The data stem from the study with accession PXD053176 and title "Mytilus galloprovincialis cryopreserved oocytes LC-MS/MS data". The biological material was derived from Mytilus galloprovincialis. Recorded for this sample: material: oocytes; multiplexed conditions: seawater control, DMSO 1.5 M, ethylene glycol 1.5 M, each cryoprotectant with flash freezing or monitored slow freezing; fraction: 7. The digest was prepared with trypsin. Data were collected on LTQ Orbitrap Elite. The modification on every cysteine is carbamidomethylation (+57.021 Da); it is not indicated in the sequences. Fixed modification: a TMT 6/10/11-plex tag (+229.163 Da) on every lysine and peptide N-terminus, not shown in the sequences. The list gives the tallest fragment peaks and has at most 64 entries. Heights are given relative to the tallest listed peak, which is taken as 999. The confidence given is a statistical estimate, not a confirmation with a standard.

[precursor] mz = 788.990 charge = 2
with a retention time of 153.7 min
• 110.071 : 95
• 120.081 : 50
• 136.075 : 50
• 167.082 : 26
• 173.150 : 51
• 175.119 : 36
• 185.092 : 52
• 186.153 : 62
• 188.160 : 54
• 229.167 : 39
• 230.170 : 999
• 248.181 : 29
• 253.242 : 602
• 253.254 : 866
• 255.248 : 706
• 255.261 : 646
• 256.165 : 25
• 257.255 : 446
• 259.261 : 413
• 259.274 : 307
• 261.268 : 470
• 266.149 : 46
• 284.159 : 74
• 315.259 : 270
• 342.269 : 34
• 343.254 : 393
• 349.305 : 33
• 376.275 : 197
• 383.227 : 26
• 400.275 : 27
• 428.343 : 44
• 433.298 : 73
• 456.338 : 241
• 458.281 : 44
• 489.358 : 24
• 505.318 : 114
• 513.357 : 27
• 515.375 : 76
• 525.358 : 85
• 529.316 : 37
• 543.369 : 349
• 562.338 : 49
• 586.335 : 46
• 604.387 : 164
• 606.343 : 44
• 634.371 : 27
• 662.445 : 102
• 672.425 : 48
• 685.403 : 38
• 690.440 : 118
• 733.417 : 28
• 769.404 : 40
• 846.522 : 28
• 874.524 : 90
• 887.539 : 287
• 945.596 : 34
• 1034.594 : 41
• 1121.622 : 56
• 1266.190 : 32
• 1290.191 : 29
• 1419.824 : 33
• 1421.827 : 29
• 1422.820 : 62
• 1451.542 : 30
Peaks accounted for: 376.28: y1 +K, 505.32: y2 +E, 604.39: y3 +V, 887.54: y6 +PSV, 343.25: b1 +L, 456.34: b2 +L, 543.37: b3 +S, 690.44: b4 +F, 874.52: b6 +PS, 525.36: b3-H2O, 672.43: b4-H2O, 315.26: a1, 428.34: a2, 515.38: a3, 662.45: a4, 266.15: PSV-H2O internal, 284.16: PSV internal, 383.23: PSVV internal, 120.08: imm F, 230.17: cleaved tag
Top candidate: LLSFPSVVEK
Confidence: very high, 99%
Other possibilities: -
Modifications: only the fixed ones | Molecular formula: C69[13C]8H127N13[15N]2O19 | Theoretical neutral mass: 1575.9642 Da | Intensity explained: 39% | Bond coverage: 8 of 9 | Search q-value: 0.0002 | Species: Mytilus galloprovincialis | Precursor neutral mass: 1575.965 Da